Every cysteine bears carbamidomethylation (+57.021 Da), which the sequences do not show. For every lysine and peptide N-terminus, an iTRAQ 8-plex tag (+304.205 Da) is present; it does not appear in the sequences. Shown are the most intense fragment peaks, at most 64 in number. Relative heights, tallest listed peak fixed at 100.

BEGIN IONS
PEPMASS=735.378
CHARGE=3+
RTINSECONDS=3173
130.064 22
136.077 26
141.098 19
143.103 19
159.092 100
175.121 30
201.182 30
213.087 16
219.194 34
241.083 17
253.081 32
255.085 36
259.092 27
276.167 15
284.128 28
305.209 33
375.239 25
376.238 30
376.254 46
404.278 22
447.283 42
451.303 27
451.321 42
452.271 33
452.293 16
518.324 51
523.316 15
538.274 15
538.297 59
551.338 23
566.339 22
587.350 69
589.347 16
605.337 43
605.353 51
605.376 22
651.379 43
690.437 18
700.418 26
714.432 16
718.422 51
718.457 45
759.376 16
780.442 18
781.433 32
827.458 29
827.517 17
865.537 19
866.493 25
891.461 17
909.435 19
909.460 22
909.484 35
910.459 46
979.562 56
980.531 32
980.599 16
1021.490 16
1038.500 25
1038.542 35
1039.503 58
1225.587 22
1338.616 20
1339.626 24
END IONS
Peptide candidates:
1. AAASLFN(deam)WEEEIYVTR	0.40
2. AAASLFNWEEEIYVTR isolated at M+1	0.40
Peak labels under the best match:
136.08,imm Y
159.09,imm W
175.12,y1
276.17,y2
375.24,y3
376.25,b1
447.28,b2
518.32,b3
538.30,y4
587.35,b4-H2O
605.35,b4
651.38,y5
700.42,b5-H2O
891.46,y7-H2O
909.46,y7
980.53,b7
1021.49,y8-NH3
1038.50,y8
1339.63,y10

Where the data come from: The sample material stems from Arachis hypogaea. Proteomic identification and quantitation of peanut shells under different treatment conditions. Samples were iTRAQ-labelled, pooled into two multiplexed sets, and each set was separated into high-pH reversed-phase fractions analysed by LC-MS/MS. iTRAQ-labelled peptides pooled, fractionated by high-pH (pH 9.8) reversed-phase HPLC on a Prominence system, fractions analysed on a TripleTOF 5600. Conditions of this sample: run type: fraction series; material: shell; extract: high-pH reversed-phase peptide fraction; itraq channels: mixed treatment conditions. The digest was prepared with trypsin. The measurements were made on TripleTOF 5600.